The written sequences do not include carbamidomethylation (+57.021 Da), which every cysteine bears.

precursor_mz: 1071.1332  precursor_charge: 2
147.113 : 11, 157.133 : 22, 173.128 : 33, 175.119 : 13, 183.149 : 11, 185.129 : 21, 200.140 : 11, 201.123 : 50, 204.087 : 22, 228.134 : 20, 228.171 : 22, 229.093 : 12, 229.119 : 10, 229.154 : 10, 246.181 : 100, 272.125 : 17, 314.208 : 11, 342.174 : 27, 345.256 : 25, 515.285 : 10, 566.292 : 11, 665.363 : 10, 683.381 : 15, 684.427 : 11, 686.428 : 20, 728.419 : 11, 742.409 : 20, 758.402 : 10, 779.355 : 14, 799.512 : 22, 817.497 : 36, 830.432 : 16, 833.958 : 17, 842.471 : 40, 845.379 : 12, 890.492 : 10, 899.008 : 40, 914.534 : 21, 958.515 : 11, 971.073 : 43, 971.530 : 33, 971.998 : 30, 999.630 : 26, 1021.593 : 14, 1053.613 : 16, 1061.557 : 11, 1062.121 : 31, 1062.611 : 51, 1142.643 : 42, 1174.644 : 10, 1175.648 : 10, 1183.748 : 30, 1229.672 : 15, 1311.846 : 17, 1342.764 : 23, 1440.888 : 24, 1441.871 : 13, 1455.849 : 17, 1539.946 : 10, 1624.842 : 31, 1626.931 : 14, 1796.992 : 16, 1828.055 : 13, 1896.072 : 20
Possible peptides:
#1 SILGGSSVEKIASILNNLVKV - 99%
Error: +2.4 ppm | Explained intensity: 71% | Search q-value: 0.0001 | Species: Psylliodes chrysocephalus | Measured neutral mass: 2140.252 Da | Stretches of unproven order: S1-I2, G4-S6, I11-A12, K20-V21
What each peak is: int(IA-CO) = 157.133, a2 = 173.128, int(IA) = 185.129, int(LN-CO) = 200.140, b2 = 201.123, int(LN) = 228.134, y2-H2O = 228.171, int(NN) = 229.093, int(VE) = 229.119, y2-NH3 = 229.154, y2 = 246.181, b3 = 314.208, y3 = 345.256, b6 = 515.285, b8-H2O = 683.381, y6 = 686.428, b15^2+ = 728.419, y7 = 799.512, b9 = 830.432, b17-NH3^2+ = 833.958, b17^2+ = 842.471, b18-NH3^2+ = 890.492, b18^2+ = 899.008, y18^2+ = 914.534, b10 = 958.515, y19^2+ = 971.073, y9 = 999.630, b11-H2O = 1053.613, parent-H2O^2+ = 1062.121, parent-NH3^2+ = 1062.611, b12 = 1142.643, y11 = 1183.748, b13 = 1229.672, y12 = 1311.846, b14 = 1342.764, y13 = 1440.888, b15 = 1455.849, y14 = 1539.946, b18 = 1796.992, y18 = 1828.055, b19 = 1896.072

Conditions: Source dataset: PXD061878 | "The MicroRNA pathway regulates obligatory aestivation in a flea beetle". Taxon: Psylliodes chrysocephalus. Sample details: material: whole body, adult females (pool of 4). Enzyme used for proteolysis: trypsin. Acquisition: HCD on Q Exactive.